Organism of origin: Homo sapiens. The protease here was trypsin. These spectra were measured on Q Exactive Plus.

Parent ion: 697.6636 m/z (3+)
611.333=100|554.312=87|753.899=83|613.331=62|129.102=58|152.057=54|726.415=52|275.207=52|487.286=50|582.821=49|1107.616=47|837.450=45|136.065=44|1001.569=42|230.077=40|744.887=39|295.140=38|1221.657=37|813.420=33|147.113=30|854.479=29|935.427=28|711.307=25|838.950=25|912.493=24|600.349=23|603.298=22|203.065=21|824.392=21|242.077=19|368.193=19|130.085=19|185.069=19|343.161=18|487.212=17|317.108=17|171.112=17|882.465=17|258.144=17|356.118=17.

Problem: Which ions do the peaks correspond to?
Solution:
129.102,y1-18
130.085,y1-17
147.113,y1
171.112,int GL
203.065,int DS
230.077,b3
258.144,int SGL
275.207,y2
317.108,b4
343.161,int GLDG
356.118,b5-18
487.212,b6
487.286,y4
554.312,y11-98^2
582.821,y12-98^2
603.298,y11^2
611.333,y13-98^2
613.331,y6-98
711.307,y6
726.415,y7-98
753.899,y16-98^2
824.392,y7
838.950,y18-98^2
854.479,y8-98
882.465,y19-98^2
935.427,y8-17
1107.616,y11-98
1221.657,y13-98

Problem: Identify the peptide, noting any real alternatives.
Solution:
#1 GGDSGLDGLGGPGVQLGS(+79.97)PDKK 0.99

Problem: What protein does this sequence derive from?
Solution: Pygopus homolog 1 (PYGO1, Q9Y3Y4), residues 17 to 38.

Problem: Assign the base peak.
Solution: The ion y13-98^2 gives the peak at m/z 611.333; it corresponds to the last 13 residues (GGPGVQLGSPDKK), charge 2+ after loss of phosphoric acid.